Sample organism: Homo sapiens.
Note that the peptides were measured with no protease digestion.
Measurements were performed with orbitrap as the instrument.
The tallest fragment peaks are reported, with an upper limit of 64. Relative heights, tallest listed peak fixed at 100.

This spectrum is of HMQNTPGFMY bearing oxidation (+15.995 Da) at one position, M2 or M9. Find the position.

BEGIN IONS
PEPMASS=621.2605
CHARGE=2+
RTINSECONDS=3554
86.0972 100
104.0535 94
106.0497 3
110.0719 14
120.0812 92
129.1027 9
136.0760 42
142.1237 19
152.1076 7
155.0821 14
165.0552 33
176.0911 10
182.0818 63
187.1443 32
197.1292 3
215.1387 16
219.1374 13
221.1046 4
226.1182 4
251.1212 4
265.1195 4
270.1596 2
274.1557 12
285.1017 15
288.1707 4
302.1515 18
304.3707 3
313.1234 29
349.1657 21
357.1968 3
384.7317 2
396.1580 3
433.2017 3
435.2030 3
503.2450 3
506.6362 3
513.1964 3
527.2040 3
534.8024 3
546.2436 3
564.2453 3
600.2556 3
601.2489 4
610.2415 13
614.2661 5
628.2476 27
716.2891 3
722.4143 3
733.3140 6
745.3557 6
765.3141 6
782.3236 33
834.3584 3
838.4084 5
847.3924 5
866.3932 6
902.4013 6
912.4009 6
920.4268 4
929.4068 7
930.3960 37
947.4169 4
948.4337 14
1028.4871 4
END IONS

It is M2, and not M9, that fits y2 at 313.1234, b5 at 628.2476 and b7 at 782.3236. It is on M2, making the peptide HM[Oxidation]QNTPGFMY.

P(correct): 0.99
Ions assigned: 104.0535 is imm. M; 110.0719 is imm. H; 120.0812 is imm. F; 136.0760 is imm. Y; 155.0821 is internal PG; 182.0818 is y1; 221.1046 is b2-CH4SO; 285.1017 is b2; 302.1515 is internal PGF; 313.1234 is y2; 349.1657 is b3-CH4SO; 527.2040 is b4; 600.2556 is a5; 610.2415 is b5-H2O; 614.2661 is y5; 628.2476 is b5; 782.3236 is b7; 929.4068 is b8